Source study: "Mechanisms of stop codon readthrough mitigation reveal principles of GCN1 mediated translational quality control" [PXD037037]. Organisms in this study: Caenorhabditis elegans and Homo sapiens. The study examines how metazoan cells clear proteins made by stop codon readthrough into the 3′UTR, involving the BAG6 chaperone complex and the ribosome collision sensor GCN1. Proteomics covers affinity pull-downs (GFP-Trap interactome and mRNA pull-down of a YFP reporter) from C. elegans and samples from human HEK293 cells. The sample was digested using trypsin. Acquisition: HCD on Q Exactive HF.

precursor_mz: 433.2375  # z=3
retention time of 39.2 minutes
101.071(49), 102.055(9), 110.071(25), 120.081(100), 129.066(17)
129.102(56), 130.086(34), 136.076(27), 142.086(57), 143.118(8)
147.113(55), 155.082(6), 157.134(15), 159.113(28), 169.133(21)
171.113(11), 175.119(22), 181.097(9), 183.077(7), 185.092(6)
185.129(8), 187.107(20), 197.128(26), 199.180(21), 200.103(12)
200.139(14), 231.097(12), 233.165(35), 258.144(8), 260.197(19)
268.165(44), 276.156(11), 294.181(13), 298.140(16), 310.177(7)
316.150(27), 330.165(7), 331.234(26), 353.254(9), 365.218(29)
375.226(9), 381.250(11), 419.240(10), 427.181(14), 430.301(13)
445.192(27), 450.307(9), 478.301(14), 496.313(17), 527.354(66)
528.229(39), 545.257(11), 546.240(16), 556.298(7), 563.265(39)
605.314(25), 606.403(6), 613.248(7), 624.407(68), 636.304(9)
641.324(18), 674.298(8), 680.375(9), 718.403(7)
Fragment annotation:
147.113  y(1) +K
260.197  y(2) +L
331.234  y(3) +A
430.301  y(4) +V
527.354  y(5) +P
624.407  y(6) +P
556.298  y(10)++
316.150  b(2) +K(cm)E
445.192  b(3) +E
546.240  b(4) +T
674.298  b(5) +Q
129.102  y(1)-H2O
130.086  y(1)-NH3
298.140  b(2)-H2O
427.181  b(3)-H2O
528.229  b(4)-H2O
159.113  a(1)
268.165  int(PVA)
294.181  int(PPV)
365.218  int(PPVA)
381.250  int(PVAL)
478.301  int(PPVAL)
101.071  Q immonium
102.055  E immonium
Peptide: K(cm)EETQPPVALK
Chance of being right: 0.75
Neutral mass: 1296.691 Da